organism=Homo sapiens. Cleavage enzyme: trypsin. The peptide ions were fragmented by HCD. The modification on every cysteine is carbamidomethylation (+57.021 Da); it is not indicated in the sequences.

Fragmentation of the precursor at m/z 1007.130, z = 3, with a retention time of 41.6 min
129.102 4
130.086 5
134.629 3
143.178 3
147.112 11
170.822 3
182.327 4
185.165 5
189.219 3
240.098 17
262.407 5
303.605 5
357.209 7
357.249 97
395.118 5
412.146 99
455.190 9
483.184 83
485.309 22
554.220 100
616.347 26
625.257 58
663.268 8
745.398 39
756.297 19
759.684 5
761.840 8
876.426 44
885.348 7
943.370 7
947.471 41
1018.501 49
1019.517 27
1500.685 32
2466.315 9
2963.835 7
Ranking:
1. (+42.01)-MQDGNVDASQSKAKQQDGAAAMEMQPLK, 85%
Modified residues: acetylation on the N-terminus
Monoisotopic mass: 3018.3845 Da
Bonds covered: 8 of 27
Source protein: Plasma membrane calcium-transporting ATPase 2 (ATP2B2, Q01814)
Residues: 336-363
Species: Homo sapiens
Precursor neutral mass: 3018.368 Da
Order not fixed by the main ion series: M1-A19, P26-L27
Annotation: 357.249: y3, 1018.501: y9, 876.426: y7, 947.471: y8, 745.398: y6, 1500.685: y14-NH3, 616.347: y5, 485.309: y4, 147.112: y1, 130.086: y1-NH3, 129.102: y1-H2O